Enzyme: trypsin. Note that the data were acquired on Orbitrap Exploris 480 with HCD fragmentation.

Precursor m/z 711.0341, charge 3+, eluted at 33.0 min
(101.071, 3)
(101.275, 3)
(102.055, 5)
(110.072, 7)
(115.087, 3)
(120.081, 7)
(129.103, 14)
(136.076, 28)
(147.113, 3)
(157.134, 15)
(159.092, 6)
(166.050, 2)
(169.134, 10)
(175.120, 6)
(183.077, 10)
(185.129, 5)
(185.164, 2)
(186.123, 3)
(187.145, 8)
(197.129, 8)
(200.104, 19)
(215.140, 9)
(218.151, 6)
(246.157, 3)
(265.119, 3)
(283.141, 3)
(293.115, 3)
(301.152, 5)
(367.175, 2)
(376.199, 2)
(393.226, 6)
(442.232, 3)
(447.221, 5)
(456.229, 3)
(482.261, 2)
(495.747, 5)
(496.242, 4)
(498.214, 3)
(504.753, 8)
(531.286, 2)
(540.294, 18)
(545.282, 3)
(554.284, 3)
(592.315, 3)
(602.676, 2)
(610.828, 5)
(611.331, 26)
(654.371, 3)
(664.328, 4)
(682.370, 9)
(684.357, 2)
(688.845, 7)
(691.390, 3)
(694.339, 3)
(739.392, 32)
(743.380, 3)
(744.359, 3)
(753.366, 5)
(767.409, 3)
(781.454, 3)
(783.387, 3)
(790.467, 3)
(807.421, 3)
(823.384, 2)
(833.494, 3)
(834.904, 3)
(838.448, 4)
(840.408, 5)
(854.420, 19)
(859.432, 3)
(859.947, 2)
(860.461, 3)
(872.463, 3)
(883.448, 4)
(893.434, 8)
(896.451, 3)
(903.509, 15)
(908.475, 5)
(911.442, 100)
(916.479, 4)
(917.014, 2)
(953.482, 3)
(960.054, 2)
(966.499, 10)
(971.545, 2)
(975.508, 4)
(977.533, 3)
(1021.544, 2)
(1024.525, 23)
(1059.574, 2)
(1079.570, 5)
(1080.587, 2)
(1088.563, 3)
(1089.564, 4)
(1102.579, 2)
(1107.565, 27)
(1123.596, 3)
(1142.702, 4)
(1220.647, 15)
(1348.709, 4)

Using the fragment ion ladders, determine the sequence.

The neutral mass is 2130.080 Da for the 3+ precursor at m/z 711.0341.

We read the y series from the C-terminus, starting from water plus a proton (19.018):
y1 175.120: +156.102 = R
y2 246.157: +71.037 = A
y3 393.226: +147.069 = F
y4 540.294: +147.068 = F
y5 611.331: +71.037 = A
y6 682.370: +71.039 = A
y7 739.392: +57.022 = G
y8 854.420: +115.028 = D
y10 1024.525: +170.105 = a mass that would fit A + V, or G + L/I
y11 1123.596: +99.071 = V
y? 1348.709: +225.113 = a mass that would fit P + Q
The last y ion falls 782.38 short of MH+, which corresponds to unidentified residues

Reading from the N-terminal end, the b series starts at a proton (1.007):
b2 200.104: +199.097 = a mass that would fit A + Q
b3 301.152: +101.048 = T
b5 545.282: +244.130 = a mass that would fit F + P, or L/I + M
b7 783.387: +238.105 = a mass that would fit H + T
b8 840.408: +57.021 = G
b9 911.442: +71.034 = A
b11 1107.565: +196.123 = a mass that would fit P + V
b12 1220.647: +113.082 = L/I

From b 911.442, y 1123.596 and the neutral mass: 97.06 = P
From b 1220.647, y 854.420 and the neutral mass: 57.03 = G

Putting the steps together: [199.097]T[244.130][238.105]GAPVLGDGAAFFAR. This is not a full sequence. L is written for L/I.

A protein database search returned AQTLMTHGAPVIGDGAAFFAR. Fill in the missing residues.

199.097 Da is AQ, whose residues add up to 199.096.
244.130 Da is LM, whose residues add up to 244.125.
238.105 Da is TH, whose residues add up to 238.107.
Total: 2130.068 Da calculated, 2130.080 Da from the precursor.

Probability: 99%
Labelled peaks: 911.442 [b9]; 739.392 [y7]; 1107.565 [b11]; 611.331 [y5]; 1024.525 [y10]; 200.104 [b2]; 854.420 [y8]; 540.294 [y4]; 1220.647 [b12]; 966.499 [y19++]; 183.077 [b2-NH3]; 169.134 [int(PV-CO)]; 215.140 [int(TL)]; 682.370 [y6]; 187.145 [int(TL-CO)]; 893.434 [b9-H2O]; 504.753 [b10++]; 197.129 [int(PV)]; 110.072 [immonium H]; 120.081 [immonium F]; 393.226 [y3]; 175.120 [y1]; 447.221 [b9-H2O++]; 840.408 [b8]; 495.747 [b10-H2O++]; 610.828 [b12++]; 1079.570 [a11]; 301.152 [b3]; 496.242 [b10-NH3++]; 1089.564 [b11-H2O]; 1348.709 [y14]; 883.448 [a9]; 456.229 [b9++]; 545.282 [b5]; 743.380 [y15++]; 101.071 [immonium Q]; 1123.596 [y11]; 246.157 [y2]; 283.141 [b3-H2O]; 859.432 [y17++]; 783.387 [b7]; 554.284 [b11++]; 376.199 [y3-NH3]; 482.261 [int(PVIGD)]; 367.175 [int(THGA)]; 823.384 [b8-NH3]